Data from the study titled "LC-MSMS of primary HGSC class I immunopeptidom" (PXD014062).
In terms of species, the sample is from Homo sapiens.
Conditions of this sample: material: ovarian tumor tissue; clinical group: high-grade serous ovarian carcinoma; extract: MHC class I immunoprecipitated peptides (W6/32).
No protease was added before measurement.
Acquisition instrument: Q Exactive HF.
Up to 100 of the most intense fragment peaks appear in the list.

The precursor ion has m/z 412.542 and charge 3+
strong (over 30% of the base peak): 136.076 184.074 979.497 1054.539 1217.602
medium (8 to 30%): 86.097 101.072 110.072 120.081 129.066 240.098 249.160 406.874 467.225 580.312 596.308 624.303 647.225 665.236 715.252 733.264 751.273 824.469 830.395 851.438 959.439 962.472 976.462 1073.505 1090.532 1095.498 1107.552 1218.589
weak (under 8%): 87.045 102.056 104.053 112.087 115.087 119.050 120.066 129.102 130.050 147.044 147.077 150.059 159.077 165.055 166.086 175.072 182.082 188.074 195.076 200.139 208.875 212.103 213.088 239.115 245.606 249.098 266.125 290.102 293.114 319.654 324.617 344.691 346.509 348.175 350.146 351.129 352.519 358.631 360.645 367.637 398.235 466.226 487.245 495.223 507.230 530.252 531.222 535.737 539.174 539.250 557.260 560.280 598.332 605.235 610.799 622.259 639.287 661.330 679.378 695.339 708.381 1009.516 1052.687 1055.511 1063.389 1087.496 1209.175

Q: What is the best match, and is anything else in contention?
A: QQQRDLREY (prob. 99%)

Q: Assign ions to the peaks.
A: b8 at 1054.539, Y immonium at 136.076, y7 at 979.497, y6 at 851.438, y7-NH3 at 962.472, L/I immonium at 86.097, y4 at 580.312, a1 at 101.072, y3 at 467.225, y8 at 1107.552, y8-NH3 at 1090.532, b2-NH3 at 240.098, y1 at 182.082, E immonium at 102.056, y5(2+) at 348.175, b5-NH3 at 639.287, R-NH3 immonium at 112.087, y2-H2O at 293.114, y5 at 695.339, b5-H2O(2+) at 319.654, b2-H2O at 239.115

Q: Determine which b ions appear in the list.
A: b8.

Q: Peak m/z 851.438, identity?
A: The annotation at m/z 851.438 is y6, which stands for the last 6 residues (RDLREY), charge 1+.

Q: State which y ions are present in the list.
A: y1, y3, y4, y5, y6, y7 and y8.

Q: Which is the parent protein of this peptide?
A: Ubiquitin carboxyl-terminal hydrolase 48 (USP48, Q86UV5), residues 851 to 859.